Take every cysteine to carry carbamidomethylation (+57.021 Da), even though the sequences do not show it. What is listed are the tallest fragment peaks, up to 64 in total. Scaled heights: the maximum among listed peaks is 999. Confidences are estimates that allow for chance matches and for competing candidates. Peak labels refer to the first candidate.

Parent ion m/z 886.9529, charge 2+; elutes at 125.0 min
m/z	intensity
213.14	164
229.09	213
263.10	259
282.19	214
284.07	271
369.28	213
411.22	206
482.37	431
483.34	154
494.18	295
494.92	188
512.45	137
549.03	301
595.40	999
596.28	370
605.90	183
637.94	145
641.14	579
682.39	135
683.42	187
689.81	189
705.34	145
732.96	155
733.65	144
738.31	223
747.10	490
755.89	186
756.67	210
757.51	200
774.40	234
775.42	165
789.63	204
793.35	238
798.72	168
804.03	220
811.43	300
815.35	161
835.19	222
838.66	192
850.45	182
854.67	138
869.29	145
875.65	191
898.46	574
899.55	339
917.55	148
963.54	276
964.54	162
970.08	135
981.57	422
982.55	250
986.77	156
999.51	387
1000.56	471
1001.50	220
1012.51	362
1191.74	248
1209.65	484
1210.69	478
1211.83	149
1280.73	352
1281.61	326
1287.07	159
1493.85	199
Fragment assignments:
  595.40 b6
  898.46 b9
  1209.65 b12
  482.37 b5
  981.57 b10-18
  999.51 b10
  596.28 b6 isotope
  1280.73 b13
  899.55 b9 isotope
  1281.61 b13 isotope
  811.43 b8
  263.10 y2
  982.55 b10-18 isotope
  793.35 b8-18
  774.40 y7
  229.09 b2
  483.34 b5 isotope
  682.39 b7
Candidate: IDGPVISESTPIAETIM, near certain, 99%
Modified residues: none; Calculated mass: 1771.8914 Da; Mass error: -0.1 ppm; Intensity explained: 39%; Backbone bonds with an ion: 10 of 16; Protein: Lamina-associated polypeptide 2, isoforms beta/gamma (TMPO, P42167); Position in protein: 270-286; Organism: Homo sapiens; Observed mass: 1771.891 Da; Residues whose order the peaks leave open: I1-D2, G3-V5, P11-I12, E14-T15, I16-M17

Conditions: organism=Homo sapiens. Sample details: strain: HEK293 Flp-In T-REx; material: centrosome-nucleus complexes; extract: streptavidin pull-down (BioID). Enzyme: trypsin. Instrument used: Orbitrap Fusion. Fragmentation used: CID. Expect fragment mass errors of up to 0.5 m/z.